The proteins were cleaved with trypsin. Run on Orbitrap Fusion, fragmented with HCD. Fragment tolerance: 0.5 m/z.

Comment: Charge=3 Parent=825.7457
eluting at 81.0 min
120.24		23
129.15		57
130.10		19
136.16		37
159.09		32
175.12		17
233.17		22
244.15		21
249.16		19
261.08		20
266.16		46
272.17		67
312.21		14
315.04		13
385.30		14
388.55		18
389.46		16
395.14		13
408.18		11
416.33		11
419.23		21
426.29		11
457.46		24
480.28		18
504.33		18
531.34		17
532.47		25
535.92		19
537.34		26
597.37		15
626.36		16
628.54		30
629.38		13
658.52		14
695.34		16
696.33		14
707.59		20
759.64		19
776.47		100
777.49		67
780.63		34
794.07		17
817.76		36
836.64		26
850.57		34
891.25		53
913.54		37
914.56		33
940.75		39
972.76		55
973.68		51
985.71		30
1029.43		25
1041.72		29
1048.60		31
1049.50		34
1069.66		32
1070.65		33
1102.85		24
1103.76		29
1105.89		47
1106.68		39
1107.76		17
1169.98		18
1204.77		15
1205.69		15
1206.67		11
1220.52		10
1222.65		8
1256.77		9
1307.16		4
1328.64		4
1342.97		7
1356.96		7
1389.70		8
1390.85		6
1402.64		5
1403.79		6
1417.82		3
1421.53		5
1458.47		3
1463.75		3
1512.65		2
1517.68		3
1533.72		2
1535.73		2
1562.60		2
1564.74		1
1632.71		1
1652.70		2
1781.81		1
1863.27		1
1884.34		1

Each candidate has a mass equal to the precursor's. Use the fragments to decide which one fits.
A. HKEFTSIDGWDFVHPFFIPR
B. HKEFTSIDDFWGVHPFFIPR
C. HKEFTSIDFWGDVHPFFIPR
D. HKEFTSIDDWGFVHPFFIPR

Candidate B. Looking at matched b and y ions, we get 22 for A, 26 for B, 21 for C and 24 for D.

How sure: very high, 98%
Explained peaks: immonium F 120.24, immonium W 159.09, y1+ 175.12, b2-NH3+ 249.16, b2+ 266.16, y2+ 272.17, y3+ 385.30, b3+ 395.14, y10+++ 419.23, y7++ 457.46, y4+ 532.47, b9++ 537.34, b5-NH3+ 626.36, y10++ 628.54, y12++ 759.64, y6+ 776.47, b14++ 850.57, y7+ 913.54, b16++ 972.76, y9+ 1069.66, b18++ 1102.85, y18++ 1105.89, y19++ 1169.98, b10+ 1220.52, b11-NH3+ 1389.70, b11-NH3+ isotope 1390.85, y11+ 1402.64, b12+ 1463.75, y12+ 1517.68